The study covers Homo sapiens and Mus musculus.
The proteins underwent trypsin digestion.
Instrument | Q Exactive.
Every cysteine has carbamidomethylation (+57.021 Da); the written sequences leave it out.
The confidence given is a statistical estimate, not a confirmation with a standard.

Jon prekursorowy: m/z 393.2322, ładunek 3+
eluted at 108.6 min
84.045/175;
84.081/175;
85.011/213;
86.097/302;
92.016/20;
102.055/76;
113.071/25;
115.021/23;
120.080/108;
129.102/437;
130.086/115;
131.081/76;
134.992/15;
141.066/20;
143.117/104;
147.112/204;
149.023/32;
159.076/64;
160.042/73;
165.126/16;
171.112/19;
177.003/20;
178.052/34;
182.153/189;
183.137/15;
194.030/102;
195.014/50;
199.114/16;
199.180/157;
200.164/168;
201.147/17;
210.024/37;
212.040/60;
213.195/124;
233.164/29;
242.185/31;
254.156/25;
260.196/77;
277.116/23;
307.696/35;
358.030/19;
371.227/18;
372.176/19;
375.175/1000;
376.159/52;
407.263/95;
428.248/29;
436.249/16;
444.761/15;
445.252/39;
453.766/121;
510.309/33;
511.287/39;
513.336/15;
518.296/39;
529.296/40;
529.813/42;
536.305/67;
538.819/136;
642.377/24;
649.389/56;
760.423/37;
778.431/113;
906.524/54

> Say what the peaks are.
y1 +K at 147.112, y2 +L at 260.196, y3 +F at 407.263, y4 +E at 536.305, y5 +L at 649.389, y6 +E at 778.431, y7 +K at 906.524, y7(2+) at 453.766, y8(2+) +L at 510.309, y9(2+) +G at 538.819, b2 +TG at 159.076, b5 +LKE at 529.296, b6 +L at 642.377, y1-18 at 129.102, y1-17 at 130.086, y2-18 at 242.185, y4-18 at 518.296, y6-18 at 760.423, y7-18(2+) at 444.761, y7-17(2+) at 445.252, y9-18(2+) at 529.813, b2-18 at 141.066, b5-18 at 511.287, a2 at 131.081, internal LKE at 371.227, internal ELE at 372.176, internal GLKE at 428.248, imm(E-18) at 84.045, imm(K-17) at 84.081, imm(L/I) at 86.097, imm(E) at 102.055, imm(F) at 120.080

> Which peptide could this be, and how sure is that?
1. TGLKELEFLK	confident, 99%

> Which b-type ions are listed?
b2, b5 and b6.

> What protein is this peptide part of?
Serine/threonine-protein kinase PRP4 homolog (PRP4K, Q13523, Homo sapiens), residues 728 to 737; number of other genes with the same peptide: 3.

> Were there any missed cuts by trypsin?
missed=1; after K4.